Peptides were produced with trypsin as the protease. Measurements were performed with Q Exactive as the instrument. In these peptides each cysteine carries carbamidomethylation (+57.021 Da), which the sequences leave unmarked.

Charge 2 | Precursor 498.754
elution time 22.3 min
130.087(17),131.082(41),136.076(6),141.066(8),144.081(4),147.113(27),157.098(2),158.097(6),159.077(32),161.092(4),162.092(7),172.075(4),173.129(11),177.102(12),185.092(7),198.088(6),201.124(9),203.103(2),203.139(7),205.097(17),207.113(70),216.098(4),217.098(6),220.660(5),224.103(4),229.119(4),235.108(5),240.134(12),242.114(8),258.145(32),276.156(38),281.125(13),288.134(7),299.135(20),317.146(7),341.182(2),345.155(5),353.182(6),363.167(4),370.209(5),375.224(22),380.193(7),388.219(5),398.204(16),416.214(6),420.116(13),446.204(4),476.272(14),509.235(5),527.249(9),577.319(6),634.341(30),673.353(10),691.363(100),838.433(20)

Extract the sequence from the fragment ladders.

Precursor m/z 498.754 at 2+ works out to 995.493 Da neutral mass.

Series: y; read from: C-terminus; start: water plus a proton (19.018):
y1 147.113: +128.095 = K
y2 276.156: +129.043 = E
y3 375.224: +99.068 = V
y4 476.272: +101.048 = T
y5 577.319: +101.047 = T
y6 634.341: +57.022 = G
y7 691.363: +57.022 = G
y8 838.433: +147.070 = F
Gap between the last y ion and the whole peptide (MH+): 158.07 = perhaps A + S, or G + T (order unknown)

Reading the b ions from the N-terminus, with a proton (1.007) as the start:
b2 159.077: +158.070 = perhaps A + S, or G + T (order unknown)
b4 363.167: +204.090 = perhaps F + G (order unknown)

That gives {158.070}FGGTTVEK; these steps do not settle the rest.

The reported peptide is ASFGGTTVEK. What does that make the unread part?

158.070: AS, 158.069 by calculation
Its calculated mass is 995.492 Da, and the precursor gives 995.493.

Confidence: 99%
What each peak is:
147.113 y1+
276.156 y2+
375.224 y3+
476.272 y4+
577.319 y5+
634.341 y6+
691.363 y7+
838.433 y8+
159.077 b2+
363.167 b4+
130.087 y1-NH3+
258.145 y2-H2O+
673.353 y7-H2O+
141.066 b2-H2O+
288.134 b3-H2O+
345.155 b4-H2O+
131.082 a2+
173.129 internal TV-CO
177.102 internal FG-CO
185.092 internal TT-H2O
198.088 internal GGT-H2O
201.124 internal TV
203.103 internal TT
205.097 internal FG
207.113 internal SF-CO
216.098 internal GGT
217.098 internal SF-H2O
229.119 internal VE
235.108 internal SF
317.146 internal GGTT